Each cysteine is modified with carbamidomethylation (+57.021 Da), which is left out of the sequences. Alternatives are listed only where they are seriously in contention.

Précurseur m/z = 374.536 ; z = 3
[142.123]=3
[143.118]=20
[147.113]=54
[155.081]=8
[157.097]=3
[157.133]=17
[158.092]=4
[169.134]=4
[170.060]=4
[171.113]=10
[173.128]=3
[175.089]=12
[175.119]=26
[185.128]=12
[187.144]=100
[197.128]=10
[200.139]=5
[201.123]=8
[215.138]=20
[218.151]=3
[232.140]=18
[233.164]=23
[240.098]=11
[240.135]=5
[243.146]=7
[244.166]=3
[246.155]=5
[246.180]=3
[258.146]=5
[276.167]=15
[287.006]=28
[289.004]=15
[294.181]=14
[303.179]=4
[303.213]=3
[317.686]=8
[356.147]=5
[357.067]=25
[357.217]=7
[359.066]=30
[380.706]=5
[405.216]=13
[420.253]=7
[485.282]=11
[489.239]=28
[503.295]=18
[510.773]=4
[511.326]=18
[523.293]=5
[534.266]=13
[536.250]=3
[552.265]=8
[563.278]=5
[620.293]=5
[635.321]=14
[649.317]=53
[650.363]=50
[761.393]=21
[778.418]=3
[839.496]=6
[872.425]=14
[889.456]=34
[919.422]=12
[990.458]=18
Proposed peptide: TLEQFEARK [99%]
Formula: C49H80N14O16 | Calculated mass: 1120.5877 Da | Explained intensity: 36% | Backbone bonds with an ion: 7 of 8 | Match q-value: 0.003 | Measured neutral mass: 1120.586 Da
Ion assignments:
| m/z | ion |
|---|---|
| 147.11 | y1 |
| 187.14 | a2 |
| 197.13 | b2-H2O |
| 215.14 | b2 |
| 243.15 | y4-H2O++ |
| 303.21 | y2 |
| 380.71 | y6-H2O++ |
| 485.28 | y4-H2O |
| 503.30 | y4 |
| 510.77 | y8++ |
| 650.36 | y5 |
| 761.39 | y6-NH3 |
| 778.42 | y6 |
| 889.46 | y7-H2O |

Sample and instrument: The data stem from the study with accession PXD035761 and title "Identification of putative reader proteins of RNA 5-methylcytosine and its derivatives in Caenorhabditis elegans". The sample analysed here came from Caenorhabditis elegans. Experimental condition: material: whole worm lysate, RNA bait pulldown; time: gravid adult; medium: NGM plates with E. coli HB101. Proteolysis: trypsin. Measurements were performed with Q Exactive as the instrument. Note that fragments of known charge are reported as if singly charged.